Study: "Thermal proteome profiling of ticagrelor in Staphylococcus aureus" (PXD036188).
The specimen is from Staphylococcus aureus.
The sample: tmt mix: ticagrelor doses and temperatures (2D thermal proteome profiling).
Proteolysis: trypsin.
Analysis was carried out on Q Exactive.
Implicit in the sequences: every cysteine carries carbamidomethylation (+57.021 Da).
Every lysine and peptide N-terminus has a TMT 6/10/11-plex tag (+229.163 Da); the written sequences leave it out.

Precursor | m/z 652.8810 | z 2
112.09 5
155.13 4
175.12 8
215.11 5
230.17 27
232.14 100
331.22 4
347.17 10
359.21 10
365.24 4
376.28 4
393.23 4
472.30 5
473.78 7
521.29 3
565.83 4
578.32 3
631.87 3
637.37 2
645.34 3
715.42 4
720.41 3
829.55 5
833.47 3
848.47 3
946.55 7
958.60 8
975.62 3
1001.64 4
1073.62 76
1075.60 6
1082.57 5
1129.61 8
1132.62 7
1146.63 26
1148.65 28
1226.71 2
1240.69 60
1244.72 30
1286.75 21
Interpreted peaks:
imm. R-NH3: 112.09
y1: 175.12
y2-NH3: 215.11
tag ion: 230.17
y2: 232.14
a1: 331.22
y3: 347.17
b1: 359.21
b2: 472.30
y6++: 473.78
b6++: 565.83
IKED internal: 715.42
b3: 829.55
y5: 833.47
y6: 946.55
b4: 958.60
b5: 1073.62
Assignment: EIKEDGR
Confidence: confident, 99%
Next best: nothing close
PTMs: only the fixed ones | Calculated monoisotopic mass: 1303.7502 Da | Share of listed intensity explained: 55% | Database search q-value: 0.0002 | Measured neutral mass: 1303.747 Da | Order taken from the database: none